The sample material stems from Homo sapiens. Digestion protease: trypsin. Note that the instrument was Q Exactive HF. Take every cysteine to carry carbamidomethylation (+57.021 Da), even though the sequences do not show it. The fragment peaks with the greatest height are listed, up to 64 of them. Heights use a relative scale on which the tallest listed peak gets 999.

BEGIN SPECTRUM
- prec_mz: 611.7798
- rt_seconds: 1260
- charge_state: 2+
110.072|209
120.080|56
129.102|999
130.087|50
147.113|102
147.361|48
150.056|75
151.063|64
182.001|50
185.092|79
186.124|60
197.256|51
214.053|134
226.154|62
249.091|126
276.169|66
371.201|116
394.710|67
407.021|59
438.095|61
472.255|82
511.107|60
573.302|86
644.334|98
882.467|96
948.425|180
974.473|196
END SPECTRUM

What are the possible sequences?
TM[Oxidation]GCLATTHSK 99%

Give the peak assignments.
110.072	Imm-H
129.102	y(1)-H2O
130.087	y(1)-NH3
147.113	y(1)
185.092	b(2)-CH4SO
249.091	b(2)
371.201	y(3)
472.255	y(4)
573.302	y(5)
644.334	y(6)
974.473	y(9)

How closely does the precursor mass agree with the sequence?
The error is -2.6 ppm relative to the theoretical m/z of 611.7814.

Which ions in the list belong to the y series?
y1, y3, y4, y5, y6 and y9.

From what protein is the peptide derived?
4-aminobutyrate aminotransferase, mitochondrial (ABAT, P80404), residues 221 to 231.